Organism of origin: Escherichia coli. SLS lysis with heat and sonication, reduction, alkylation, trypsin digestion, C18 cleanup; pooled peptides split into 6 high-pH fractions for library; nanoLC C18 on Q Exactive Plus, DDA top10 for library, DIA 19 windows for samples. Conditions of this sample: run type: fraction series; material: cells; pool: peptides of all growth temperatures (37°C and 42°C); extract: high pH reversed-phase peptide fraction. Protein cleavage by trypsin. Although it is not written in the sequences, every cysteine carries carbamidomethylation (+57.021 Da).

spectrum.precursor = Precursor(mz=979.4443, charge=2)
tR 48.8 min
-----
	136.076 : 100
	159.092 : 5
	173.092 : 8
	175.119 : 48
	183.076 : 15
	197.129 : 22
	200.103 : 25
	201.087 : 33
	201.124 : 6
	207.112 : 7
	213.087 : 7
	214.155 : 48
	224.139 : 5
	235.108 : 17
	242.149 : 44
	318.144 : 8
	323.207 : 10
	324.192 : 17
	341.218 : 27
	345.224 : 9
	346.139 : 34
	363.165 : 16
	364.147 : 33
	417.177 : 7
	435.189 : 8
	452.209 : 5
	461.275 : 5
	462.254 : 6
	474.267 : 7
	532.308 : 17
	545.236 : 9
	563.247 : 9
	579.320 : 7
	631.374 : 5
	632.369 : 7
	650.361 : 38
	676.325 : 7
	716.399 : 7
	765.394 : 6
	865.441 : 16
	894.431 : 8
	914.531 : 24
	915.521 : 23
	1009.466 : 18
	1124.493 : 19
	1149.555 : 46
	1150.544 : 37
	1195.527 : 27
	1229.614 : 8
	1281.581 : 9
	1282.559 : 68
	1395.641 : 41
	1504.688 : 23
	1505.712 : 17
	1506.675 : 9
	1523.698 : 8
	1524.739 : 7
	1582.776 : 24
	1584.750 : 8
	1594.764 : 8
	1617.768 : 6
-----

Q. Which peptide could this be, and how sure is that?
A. EAYAQLSADDEN(deam)ASFAVR
Conf.: high, 99%

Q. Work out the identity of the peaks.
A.
175.119 y1
345.224 y3
579.320 y5
650.361 y6
765.394 y7
894.431 y8
1009.466 y9
1124.493 y10
1195.527 y11
1282.559 y12
1395.641 y13
1523.698 y14
1594.764 y15
201.087 b2
364.147 b3
435.189 b4
563.247 b5
676.325 b6
1505.712 y14-H2O
1506.675 y14-NH3
183.076 b2-H2O
346.139 b3-H2O
417.177 b4-H2O
545.236 b5-H2O
173.092 a2
200.103 internal-AQ
201.124 internal-LS
207.112 internal-AY-CO
214.155 internal-QL-CO
235.108 internal-AY
242.149 internal-QL
363.165 internal-YAQ
136.076 Y immonium